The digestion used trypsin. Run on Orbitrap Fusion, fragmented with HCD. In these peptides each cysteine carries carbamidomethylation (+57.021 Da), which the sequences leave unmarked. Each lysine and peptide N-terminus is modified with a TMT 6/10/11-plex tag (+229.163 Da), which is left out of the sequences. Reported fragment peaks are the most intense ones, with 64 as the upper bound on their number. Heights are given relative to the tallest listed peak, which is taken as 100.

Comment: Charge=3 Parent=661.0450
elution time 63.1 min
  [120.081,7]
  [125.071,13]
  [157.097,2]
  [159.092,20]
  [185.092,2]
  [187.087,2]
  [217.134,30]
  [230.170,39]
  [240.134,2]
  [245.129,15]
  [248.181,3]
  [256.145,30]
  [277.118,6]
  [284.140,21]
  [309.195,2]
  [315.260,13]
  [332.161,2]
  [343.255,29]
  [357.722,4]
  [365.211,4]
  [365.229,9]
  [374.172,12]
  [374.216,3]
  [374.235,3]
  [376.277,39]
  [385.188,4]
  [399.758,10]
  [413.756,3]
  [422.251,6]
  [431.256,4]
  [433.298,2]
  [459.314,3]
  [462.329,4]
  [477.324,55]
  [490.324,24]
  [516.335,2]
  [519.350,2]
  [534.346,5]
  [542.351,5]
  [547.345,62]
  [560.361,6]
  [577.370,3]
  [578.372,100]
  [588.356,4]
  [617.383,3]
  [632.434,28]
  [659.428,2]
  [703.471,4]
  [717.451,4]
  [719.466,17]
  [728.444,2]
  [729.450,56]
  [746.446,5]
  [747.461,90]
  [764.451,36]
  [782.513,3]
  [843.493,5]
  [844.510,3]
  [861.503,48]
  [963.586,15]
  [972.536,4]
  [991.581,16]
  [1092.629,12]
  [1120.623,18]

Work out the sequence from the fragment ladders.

Precursor at m/z 661.0450 and 3+, hence neutral mass 1980.113 Da.

y-ion ladder, read starting at the C-terminus, from H2O plus a proton (19.018):
y1 376.277: +357.259 = K(+229.16)
y2 477.324: +101.047 = T
y3 578.372: +101.048 = T
y4 764.451: +186.079 = W
y5 861.503: +97.052 = P
Final y -> MH+: 1119.62 = a gap (residues unknown)

Reading from the N-terminal end, the b series starts at a proton (1.007):
b1 343.255: +342.248 = L/I with the terminal +229.16
b2 490.324: +147.069 = F
b3 547.345: +57.021 = G
b5 747.461: +200.116 = a gap, perhaps L/I + S, or T + V
b6 844.510: +97.049 = P
b7 991.581: +147.071 = F
b8 1120.623: +129.042 = E

These steps get as far as LFG[200.116 Da]PFEPWTTK, leaving the gaps open. L stands for leucine or isoleucine, which have the same mass.

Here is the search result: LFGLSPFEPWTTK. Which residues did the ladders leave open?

200.116 = LS (calculated 200.116)
Total: 1980.113 Da calculated, 1980.113 Da from the precursor.

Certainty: very high
Fragment ions:
120.081 → imm F
157.097 → internal-SP-CO
159.092 → imm W
185.092 → internal-SP
217.134 → internal-PF-CO
230.170 → tag ion
245.129 → internal-PF
256.145 → internal-PW-CO
277.118 → internal-FE
284.140 → internal-PW
315.260 → a1+
332.161 → internal-SPF
343.255 → b1+
374.172 → internal-PFE
374.216 → y4-NH3++
376.277 → y1+
385.188 → internal-PWT
422.251 → y5-H2O++
431.256 → y5++
459.314 → y2-H2O+
462.329 → a2+
477.324 → y2+
490.324 → b2+
519.350 → a3+
547.345 → b3+
560.361 → y3-H2O+
578.372 → y3+
719.466 → a5+
729.450 → b5-H2O+
746.446 → y4-H2O+
747.461 → b5+
764.451 → y4+
843.493 → y5-H2O+
844.510 → b6+
861.503 → y5+
963.586 → a7+
972.536 → y6-H2O+
991.581 → b7+
1092.629 → a8+
1120.623 → b8+